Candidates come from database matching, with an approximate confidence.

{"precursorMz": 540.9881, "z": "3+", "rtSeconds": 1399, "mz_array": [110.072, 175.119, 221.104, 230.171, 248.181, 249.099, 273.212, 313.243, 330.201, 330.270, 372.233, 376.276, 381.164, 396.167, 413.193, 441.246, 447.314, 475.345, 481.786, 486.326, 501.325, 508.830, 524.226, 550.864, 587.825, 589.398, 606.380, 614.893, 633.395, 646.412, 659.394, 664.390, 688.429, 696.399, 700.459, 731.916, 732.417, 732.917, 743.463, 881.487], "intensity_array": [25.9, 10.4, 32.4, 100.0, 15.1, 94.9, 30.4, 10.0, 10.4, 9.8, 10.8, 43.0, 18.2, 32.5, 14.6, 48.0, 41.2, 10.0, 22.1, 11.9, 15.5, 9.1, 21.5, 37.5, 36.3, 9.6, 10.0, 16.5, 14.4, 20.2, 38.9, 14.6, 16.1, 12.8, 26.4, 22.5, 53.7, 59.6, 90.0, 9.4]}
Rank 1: [TMT6plex]-SAIYAARPDAK[TMT6plex]
Match confidence: 99%
Monoisotopic mass: 1619.9401 Da | Precursor mass error: +1.5 ppm | Protein: Alpha-adducin (Add1, Q63028) | Precursor neutral mass: 1619.942 Da | Termini: one end was not made by the enzyme | Stretches of unproven order: S1-I3, A5-R7, P8-D9
Ion assignments: 376.28 is y1, 447.31 is y2, 659.39 is y4, 330.20 is y4^2+, 501.33 is b3, 664.39 is b4, 481.79 is b7^2+, 587.83 is b9^2+, 230.17 is intact tag

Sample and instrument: Taxonomy: Rattus norvegicus. Experimental condition: material: adenohypophysis; multiplexed conditions: negative control and GnRH (gonadorelin) treated. The sample was digested using trypsin. Acquisition details: instrument Q Exactive HF, fragmentation HCD.